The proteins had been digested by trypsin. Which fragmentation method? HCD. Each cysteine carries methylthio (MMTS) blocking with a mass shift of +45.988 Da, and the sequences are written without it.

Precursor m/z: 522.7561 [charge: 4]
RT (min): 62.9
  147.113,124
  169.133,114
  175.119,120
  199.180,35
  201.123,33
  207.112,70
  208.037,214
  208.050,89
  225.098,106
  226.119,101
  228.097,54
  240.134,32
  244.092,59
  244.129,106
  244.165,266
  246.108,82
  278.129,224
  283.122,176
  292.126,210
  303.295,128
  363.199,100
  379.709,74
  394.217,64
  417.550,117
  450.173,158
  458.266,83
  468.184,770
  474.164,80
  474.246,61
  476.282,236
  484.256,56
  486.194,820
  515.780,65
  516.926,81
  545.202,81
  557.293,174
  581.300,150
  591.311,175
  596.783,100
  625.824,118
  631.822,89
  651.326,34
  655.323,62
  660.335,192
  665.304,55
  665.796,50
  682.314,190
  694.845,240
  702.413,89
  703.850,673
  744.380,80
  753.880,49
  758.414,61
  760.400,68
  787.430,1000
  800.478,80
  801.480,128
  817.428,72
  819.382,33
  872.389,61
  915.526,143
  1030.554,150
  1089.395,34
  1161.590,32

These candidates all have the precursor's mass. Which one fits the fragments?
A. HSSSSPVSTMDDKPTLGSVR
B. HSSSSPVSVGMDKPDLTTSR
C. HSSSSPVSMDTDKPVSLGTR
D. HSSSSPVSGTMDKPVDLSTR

D, that is, HSSSSPVSGTMDKPVDLSTR. Matched b and y ions: 8 for A, 8 for B, 7 for C and 19 for D.

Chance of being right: 0.99
Explained peaks:
175.119 → y1
201.123 → int LS
225.098 → b2
228.097 → int SGT-H2O
244.129 → int DK
246.108 → int SGT
283.122 → b6-H2O++
292.126 → b6++
363.199 → y3
394.217 → y7++
458.266 → y8++
468.184 → b5-H2O
476.282 → y4
486.194 → b5
515.780 → y9++
581.300 → y10++
591.311 → y5
631.822 → y11++
651.326 → y12-H2O++
660.335 → y12++
682.314 → b7
694.845 → y13-H2O++
703.850 → y13++
744.380 → y14-H2O++
787.430 → y7
915.526 → y8
1030.554 → y9
1161.590 → y10